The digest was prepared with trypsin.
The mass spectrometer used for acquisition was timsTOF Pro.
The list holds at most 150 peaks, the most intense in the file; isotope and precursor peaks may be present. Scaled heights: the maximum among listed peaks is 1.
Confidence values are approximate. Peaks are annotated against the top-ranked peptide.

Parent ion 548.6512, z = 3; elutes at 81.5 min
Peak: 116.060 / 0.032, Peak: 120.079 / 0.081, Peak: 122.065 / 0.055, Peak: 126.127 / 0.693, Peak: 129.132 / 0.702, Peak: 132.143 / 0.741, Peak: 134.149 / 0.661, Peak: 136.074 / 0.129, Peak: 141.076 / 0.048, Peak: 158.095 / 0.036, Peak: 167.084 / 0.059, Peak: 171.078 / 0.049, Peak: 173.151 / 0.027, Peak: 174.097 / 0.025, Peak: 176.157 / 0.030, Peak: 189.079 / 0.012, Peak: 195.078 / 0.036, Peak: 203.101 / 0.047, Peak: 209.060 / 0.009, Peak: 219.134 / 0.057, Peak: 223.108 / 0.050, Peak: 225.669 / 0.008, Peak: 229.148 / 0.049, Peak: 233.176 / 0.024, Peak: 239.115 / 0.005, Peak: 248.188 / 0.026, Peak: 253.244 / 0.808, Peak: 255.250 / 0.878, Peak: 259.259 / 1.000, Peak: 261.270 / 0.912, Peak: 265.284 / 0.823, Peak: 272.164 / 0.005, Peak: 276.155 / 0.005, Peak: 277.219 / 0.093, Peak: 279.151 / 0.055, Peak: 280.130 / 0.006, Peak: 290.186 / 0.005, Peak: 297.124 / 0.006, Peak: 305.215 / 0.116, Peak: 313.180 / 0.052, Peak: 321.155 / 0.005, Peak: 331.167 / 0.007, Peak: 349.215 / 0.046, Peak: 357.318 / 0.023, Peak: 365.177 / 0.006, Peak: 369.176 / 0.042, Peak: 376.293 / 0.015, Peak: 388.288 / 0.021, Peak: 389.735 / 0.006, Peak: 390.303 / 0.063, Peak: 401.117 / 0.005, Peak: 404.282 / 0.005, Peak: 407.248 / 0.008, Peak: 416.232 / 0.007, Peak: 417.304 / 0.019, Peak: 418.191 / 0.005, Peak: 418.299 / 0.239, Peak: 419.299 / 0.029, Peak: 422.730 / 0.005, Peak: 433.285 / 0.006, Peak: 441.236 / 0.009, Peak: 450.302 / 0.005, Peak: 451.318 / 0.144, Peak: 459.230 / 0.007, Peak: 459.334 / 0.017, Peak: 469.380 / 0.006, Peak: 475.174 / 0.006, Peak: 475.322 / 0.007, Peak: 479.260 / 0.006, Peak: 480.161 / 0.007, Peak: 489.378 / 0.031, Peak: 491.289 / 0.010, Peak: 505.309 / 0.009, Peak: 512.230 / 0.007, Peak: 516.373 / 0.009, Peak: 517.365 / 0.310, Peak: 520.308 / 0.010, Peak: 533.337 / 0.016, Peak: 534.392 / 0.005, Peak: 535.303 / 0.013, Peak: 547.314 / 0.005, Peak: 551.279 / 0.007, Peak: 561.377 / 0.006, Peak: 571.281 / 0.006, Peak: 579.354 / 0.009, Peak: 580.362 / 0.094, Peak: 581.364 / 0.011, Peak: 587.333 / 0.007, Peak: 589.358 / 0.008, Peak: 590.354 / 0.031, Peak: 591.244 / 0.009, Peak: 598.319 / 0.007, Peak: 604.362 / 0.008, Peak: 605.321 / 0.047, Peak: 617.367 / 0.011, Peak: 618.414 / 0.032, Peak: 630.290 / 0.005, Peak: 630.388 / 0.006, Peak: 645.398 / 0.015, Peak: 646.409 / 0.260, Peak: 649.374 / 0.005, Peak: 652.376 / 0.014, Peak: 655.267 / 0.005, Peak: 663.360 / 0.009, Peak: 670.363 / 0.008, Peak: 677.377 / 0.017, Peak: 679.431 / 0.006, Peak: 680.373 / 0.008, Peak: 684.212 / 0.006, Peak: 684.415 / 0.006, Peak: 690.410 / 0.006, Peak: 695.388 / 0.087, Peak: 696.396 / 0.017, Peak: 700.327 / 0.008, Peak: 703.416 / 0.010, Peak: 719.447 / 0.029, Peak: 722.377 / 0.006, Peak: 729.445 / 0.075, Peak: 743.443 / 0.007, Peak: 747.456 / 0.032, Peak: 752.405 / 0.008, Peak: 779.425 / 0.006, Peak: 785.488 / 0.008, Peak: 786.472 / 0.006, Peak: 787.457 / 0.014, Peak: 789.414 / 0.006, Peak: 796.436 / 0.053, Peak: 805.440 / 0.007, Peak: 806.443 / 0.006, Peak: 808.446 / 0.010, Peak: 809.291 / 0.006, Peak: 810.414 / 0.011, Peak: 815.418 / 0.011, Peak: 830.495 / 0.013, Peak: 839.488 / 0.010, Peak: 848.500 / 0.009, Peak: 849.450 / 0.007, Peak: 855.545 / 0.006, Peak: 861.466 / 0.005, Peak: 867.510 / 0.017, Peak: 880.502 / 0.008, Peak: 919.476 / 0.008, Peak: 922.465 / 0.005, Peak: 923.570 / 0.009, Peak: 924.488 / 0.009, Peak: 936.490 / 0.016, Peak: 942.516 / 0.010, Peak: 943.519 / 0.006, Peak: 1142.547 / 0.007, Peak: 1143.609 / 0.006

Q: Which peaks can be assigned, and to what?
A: [(451.32, "y1 +K[TMTpro]"), (580.36, "y2 +E"), (695.39, "y3 +D"), (796.44, "y4 +T"), (418.30, "b1 +[TMTpro]-L"), (517.37, "b2 +V"), (646.41, "b3 +E"), (747.46, "b4 +T"), (848.50, "b5 +T"), (677.38, "y3-18"), (729.45, "b4-18"), (830.50, "b5-18"), (390.30, "a1"), (618.41, "a3"), (305.22, "tag ion"), (126.13, "reporter"), (129.13, "reporter"), (132.14, "reporter"), (134.15, "reporter"), (419.30, "b1+i"), (581.36, "y2+i"), (696.40, "y3+i")]

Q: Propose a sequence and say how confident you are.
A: [TMTpro]-LVETTTDEK[TMTpro] [0.99]

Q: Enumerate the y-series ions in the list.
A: y1, y2, y3 and y4.

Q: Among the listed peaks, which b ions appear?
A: b1, b2, b3, b4 and b5.